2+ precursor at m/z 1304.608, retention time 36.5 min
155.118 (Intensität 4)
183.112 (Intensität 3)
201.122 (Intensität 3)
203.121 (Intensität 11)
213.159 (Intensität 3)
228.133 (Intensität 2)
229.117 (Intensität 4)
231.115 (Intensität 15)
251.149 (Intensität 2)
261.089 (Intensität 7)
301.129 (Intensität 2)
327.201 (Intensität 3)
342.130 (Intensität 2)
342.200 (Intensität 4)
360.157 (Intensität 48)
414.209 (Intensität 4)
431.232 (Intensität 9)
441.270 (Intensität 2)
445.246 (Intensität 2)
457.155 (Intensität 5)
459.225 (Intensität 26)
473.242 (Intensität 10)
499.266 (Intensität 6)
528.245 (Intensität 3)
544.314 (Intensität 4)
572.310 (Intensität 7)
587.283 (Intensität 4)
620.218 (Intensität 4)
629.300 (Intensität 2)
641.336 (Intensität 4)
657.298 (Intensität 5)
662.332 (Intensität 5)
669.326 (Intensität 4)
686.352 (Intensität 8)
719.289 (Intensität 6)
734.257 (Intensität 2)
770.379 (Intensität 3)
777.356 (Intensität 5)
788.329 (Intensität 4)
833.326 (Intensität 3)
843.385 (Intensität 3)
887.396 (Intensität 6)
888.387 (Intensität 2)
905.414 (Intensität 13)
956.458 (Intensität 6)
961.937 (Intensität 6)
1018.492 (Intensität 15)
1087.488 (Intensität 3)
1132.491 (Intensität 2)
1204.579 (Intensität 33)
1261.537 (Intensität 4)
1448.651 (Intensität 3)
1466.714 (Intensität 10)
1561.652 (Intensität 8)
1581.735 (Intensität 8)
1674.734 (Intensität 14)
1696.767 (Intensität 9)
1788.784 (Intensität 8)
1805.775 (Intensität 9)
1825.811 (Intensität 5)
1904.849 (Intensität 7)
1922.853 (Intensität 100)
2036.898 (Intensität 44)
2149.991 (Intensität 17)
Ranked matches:
1. VMEVINPEDDYVWIQDYHLMV (prob. 0.99)
PTMs: none | Formula: C119H174N26O36S2 | Backbone bonds with an ion: 15 of 20 | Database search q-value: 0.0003 | Precursor neutral mass: 2607.201 Da | Specificity: one end was not made by the enzyme
Fragment ions: 201.12: internal EV-CO, 203.12: a2, 213.16: internal VI, 228.13: internal IN, 229.12: internal EV, 231.12: b2, 251.15: internal HL, 261.09: internal ME, 301.13: internal YH, 327.20: internal VIN, 342.13: internal PED, 342.20: internal EVI, 360.16: b3, 414.21: internal YHL, 431.23: a4, 457.16: internal PEDD, 459.23: b4, 473.24: internal MEVI, 499.27: y4, 544.31: a5, 572.31: b5, 620.22: internal PEDDY, 662.33: y5, 669.33: b6-NH3, 686.35: b6, 719.29: internal PEDDYV, 777.36: y6, 887.40: y7-H2O, 888.39: y7-NH3, 905.41: y7, 961.94: y15++, 1018.49: y8, 1204.58: y9, 1466.71: y11, 1581.74: y12, 1696.77: y13, 1825.81: y14, 1904.85: y15-H2O, 1922.85: y15, 2036.90: y16, 2149.99: y17

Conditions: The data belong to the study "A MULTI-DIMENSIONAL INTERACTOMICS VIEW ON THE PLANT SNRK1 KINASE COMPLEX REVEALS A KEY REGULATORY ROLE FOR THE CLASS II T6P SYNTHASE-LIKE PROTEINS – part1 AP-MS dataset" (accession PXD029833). This sample is of Arabidopsis thaliana origin. The digestion used trypsin.